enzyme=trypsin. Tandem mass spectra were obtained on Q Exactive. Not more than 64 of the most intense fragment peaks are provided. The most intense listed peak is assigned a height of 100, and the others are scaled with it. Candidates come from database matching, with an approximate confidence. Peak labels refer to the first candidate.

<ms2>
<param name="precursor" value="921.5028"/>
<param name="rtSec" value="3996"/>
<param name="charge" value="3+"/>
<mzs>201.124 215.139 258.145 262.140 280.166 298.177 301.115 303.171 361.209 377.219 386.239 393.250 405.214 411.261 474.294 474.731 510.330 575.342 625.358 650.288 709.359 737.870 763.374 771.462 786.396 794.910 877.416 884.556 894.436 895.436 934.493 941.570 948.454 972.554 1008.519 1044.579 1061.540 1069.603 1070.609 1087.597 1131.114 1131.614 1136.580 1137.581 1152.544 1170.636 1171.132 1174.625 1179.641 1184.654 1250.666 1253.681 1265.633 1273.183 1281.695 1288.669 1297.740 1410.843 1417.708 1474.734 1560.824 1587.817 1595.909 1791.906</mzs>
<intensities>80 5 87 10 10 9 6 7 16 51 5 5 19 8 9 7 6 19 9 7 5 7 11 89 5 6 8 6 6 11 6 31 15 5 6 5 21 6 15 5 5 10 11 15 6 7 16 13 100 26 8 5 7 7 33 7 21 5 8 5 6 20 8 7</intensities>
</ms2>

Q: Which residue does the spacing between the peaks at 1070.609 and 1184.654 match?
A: Spacing 114.045 -> asparagine (N), residue mass 114.043.

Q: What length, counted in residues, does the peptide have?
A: 27 residues.

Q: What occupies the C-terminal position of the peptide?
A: Lysine, symbol K.

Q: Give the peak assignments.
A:
262.14,y2 +DK
361.21,y3 +V
474.29,y4 +I
575.34,y5 +T
771.46,y7 +PV
386.24,y7++
884.56,y8 +L
941.57,y9 +G
1070.61,y10 +E
1184.65,y11 +N
1297.74,y12 +L
1595.91,y15 +NAI
1087.60,y21++
1131.11,y22++ +S
1179.64,y23++ +P
1281.70,y25++ +GF
201.12,b2 +TV
258.15,b3 +G
405.21,b4 +F
1170.64,y23-H2O++
1171.13,y23-NH3++
1273.18,y25-NH3++
1560.82,b16-H2O
1136.58,b23-NH3++
377.22,a4
215.14,TI internal
280.17,PVT-H2O internal
298.18,PVT internal
301.12,NEG internal
411.26,LPVT internal
510.33,PVTIV internal
625.36,PVTIVD internal
1131.61,y22++ isotope

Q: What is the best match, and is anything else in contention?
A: TVGFPSSSGPHLNAILNEGLPVTIVDK
Certainty: probable, 90%

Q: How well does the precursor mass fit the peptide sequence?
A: The error is +7.8 ppm relative to the theoretical m/z of 921.4956.

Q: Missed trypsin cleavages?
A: Missed cleavages: none.

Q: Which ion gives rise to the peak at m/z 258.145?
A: The peak at m/z 258.145 is b3: the first 3 residues (TVG), charge 1+.

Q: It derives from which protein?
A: Antitoxin Xre (xre, Q7N4I0), residues 18 to 44.